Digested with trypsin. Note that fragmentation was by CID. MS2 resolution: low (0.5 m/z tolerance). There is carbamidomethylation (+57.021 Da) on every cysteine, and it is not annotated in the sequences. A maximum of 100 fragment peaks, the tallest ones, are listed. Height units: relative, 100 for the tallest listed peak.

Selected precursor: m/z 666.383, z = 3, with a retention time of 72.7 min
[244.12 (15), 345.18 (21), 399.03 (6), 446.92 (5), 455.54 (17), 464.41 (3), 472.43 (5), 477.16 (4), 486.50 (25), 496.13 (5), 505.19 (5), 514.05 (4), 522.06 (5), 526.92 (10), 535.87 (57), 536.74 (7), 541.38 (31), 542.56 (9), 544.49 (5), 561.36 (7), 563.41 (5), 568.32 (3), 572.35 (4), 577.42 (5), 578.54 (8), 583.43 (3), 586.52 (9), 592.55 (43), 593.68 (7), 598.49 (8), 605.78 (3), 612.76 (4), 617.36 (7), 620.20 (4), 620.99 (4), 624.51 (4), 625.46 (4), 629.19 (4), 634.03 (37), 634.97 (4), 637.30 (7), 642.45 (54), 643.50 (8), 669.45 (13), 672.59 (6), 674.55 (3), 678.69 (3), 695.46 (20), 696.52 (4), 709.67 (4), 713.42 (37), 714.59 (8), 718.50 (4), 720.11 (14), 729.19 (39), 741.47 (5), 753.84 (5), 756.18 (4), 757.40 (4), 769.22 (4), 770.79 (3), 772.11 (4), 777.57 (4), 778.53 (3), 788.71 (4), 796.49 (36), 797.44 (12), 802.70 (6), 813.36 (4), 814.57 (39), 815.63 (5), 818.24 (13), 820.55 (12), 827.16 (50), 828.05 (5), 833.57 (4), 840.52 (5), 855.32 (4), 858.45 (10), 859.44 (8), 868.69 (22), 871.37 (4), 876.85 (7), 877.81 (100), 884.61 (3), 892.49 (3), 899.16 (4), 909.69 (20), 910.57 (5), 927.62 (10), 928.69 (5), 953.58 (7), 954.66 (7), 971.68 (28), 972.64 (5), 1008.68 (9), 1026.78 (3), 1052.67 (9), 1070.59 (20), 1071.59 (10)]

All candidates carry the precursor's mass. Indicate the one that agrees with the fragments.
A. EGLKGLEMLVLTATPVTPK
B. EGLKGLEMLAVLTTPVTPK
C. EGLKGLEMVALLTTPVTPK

The answer is EGLKGLEMLVLTATPVTPK, option A. Counting the matched b and y ions gives 23 for A, 17 for B and 12 for C.

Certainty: 99%
Marked peaks: 244.12 = y2; 345.18 = y3; 541.38 = y5; 642.45 = y6; 713.42 = y7; 814.57 = y8; 927.62 = y9; 1026.78 = y10; 858.45 = b8; 971.68 = b9; 486.50 = b9^2; 1070.59 = b10; 535.87 = b10^2; 592.55 = b11^2; 729.19 = b14^2; 827.16 = b16^2; 877.81 = b17^2; 695.46 = y7-H2O; 455.54 = y9-H2O^2; 1052.67 = b10-H2O; 526.92 = b10-H2O^2; 634.03 = b12-H2O^2; 669.45 = b13-H2O^2; 720.11 = b14-H2O^2; 818.24 = b16-H2O^2; 868.69 = b17-H2O^2; 542.56 = y5 iso1; 643.50 = y6 iso1; 696.52 = y7-H2O iso1; 714.59 = y7 iso1; 815.63 = y8 iso1; 928.69 = y9 iso1; 972.64 = b9 iso1; 1071.59 = b10 iso1